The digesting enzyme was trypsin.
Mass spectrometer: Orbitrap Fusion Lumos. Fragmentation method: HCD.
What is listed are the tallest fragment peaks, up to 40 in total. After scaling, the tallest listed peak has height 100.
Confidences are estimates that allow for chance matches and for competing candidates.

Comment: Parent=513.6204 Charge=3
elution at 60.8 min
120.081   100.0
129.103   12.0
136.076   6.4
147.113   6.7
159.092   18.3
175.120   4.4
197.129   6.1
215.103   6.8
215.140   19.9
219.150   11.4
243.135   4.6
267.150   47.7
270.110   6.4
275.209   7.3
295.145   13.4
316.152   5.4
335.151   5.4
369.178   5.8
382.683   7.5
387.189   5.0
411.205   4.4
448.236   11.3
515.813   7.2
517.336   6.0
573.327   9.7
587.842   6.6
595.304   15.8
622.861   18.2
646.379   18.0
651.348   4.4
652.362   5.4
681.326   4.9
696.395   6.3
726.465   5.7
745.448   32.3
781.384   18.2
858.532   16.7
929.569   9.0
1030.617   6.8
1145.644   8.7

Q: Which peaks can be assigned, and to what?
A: 120.081 [Imm-F], 267.150 [a2], 745.448 [y6], 215.140 [int. EI-28], 622.861 [y11^2], 646.379 [y5], 858.532 [y7], 295.145 [b2], 129.103 [y1-18], 573.327 [y10^2], 929.569 [y8], 1145.644 [y10], 275.209 [y2], 515.813 [y9^2], 1030.617 [y9], 215.103 [int. VD], 147.113 [y1], 696.395 [y12^2], 517.336 [y4], 316.152 [int. VDT], 387.189 [int. VDTA], 681.326 [b6], 243.135 [int. EI]

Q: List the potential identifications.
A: FFVDTAIVEEIKK
Estimated confidence: secure, 99%

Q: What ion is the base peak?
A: The annotation at m/z 120.081 is Imm-F, which stands for the immonium ion of phenylalanine.

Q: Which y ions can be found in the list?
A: y1, y2, y4, y5, y6, y7, y8, y9, y10, y11 and y12.